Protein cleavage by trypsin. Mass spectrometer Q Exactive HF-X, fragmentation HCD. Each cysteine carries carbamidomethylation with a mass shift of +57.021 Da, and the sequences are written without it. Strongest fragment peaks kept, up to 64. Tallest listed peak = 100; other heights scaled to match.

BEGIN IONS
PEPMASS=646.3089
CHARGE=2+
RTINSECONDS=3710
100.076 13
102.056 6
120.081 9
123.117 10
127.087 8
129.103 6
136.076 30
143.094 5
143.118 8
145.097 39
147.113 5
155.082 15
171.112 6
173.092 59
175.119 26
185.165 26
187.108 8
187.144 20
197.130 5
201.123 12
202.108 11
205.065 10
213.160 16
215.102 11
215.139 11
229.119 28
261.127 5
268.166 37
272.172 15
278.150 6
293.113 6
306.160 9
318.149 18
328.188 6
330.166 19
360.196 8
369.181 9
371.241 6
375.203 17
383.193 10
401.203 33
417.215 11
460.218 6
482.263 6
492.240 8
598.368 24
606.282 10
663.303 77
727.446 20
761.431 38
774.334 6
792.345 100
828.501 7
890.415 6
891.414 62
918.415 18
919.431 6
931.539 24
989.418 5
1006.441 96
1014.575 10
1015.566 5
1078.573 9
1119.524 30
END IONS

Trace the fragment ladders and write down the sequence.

The neutral mass is 1290.603 Da for the 2+ precursor at m/z 646.3089.

The y ladder begins at 19.018 (water plus a proton) and is read from the C-terminus:
y1 175.119: +156.101 = R
y2 306.160: +131.041 = M
y3 492.240: +186.080 = W
y4 606.282: +114.042 = N
y5 663.303: +57.021 = G
y6 792.345: +129.042 = E
y7 891.414: +99.069 = V
y8 1006.441: +115.027 = D
y9 1119.524: +113.083 = L/I
From the last y ion to the whole peptide (MH+): 172.09 = a mass that would fit A + T

Stepping through the b ions from the N-terminus, beginning from a proton (1.007):
b2 173.092: +172.085 = a mass that would fit A + T
b4 401.203: +228.111 = a mass that would fit D + L/I, or E + V, or M + P

Reading, N- to C-terminus: [gap 172.085]LDVEGNWMR (unresolved stretches are given as masses). L = Leu or Ile.

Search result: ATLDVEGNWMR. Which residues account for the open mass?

Gap 172.085 -> AT (172.085)
Total: 1290.603 Da calculated, 1290.603 Da from the precursor.

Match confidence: 0.99
Annotation: 175.119: y1+, 306.160: y2+, 492.240: y3+, 606.282: y4+, 663.303: y5+, 792.345: y6+, 891.414: y7+, 1006.441: y8+, 1119.524: y9+, 173.092: b2+, 401.203: b4+, 774.334: y6-H2O+, 989.418: y8-NH3+, 155.082: b2-H2O+, 268.166: b3-H2O+, 383.193: b4-H2O+, 482.263: b5-H2O+, 145.097: a2+, 187.108: internal-DV-CO, 187.144: internal-TL-CO, 197.130: internal-TL-H2O, 201.123: internal-LD-CO, 215.102: internal-DV, 215.139: internal-TL, 229.119: internal-LD, 328.188: internal-LDV, 330.166: internal-TLD, 102.056: E immonium
Likely also present: VIM[+15.9949]GLYGAVVPR (2+, m/z 645.87): 213.160: b2+, 272.172: y2+, 360.196: b3+, 371.241: y3+, 417.215: b4+, 598.368: y6+, 761.431: y7+, 931.539: y9+, 1078.573: y10+